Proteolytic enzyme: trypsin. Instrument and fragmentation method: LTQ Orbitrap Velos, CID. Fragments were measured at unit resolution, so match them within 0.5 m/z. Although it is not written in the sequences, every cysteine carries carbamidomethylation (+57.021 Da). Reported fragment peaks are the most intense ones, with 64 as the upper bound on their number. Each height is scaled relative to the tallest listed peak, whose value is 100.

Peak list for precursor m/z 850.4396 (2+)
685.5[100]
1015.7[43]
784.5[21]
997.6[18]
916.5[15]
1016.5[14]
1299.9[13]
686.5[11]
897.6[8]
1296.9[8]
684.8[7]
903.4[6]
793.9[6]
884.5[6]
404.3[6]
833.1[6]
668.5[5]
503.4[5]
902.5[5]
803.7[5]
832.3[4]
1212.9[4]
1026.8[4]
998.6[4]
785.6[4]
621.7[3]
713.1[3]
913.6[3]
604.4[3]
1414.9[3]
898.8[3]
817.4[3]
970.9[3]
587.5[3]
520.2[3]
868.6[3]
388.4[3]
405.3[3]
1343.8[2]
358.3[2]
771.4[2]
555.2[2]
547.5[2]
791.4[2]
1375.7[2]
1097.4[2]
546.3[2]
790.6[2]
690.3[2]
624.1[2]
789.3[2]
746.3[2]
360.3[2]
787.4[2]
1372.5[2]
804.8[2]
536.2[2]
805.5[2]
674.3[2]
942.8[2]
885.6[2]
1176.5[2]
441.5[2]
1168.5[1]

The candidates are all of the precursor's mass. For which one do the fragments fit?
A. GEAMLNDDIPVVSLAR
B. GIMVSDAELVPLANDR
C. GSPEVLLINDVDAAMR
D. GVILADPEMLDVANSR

B, GIMVSDAELVPLANDR.

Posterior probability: 99%
Ion assignments:
404.3  y3 +NDR
685.5  y6 +PLA
784.5  y7 +V
897.6  y8 +L
1026.8  y9 +E
1212.9  y11 +DA
1299.9  y12 +S
916.5  b9
1015.7  b10 +V
1296.9  b13 +PLA
668.5  y6-NH3
997.6  b10-H2O
686.5  y6 13C
998.6  b10-H2O 13C
1016.5  b10 13C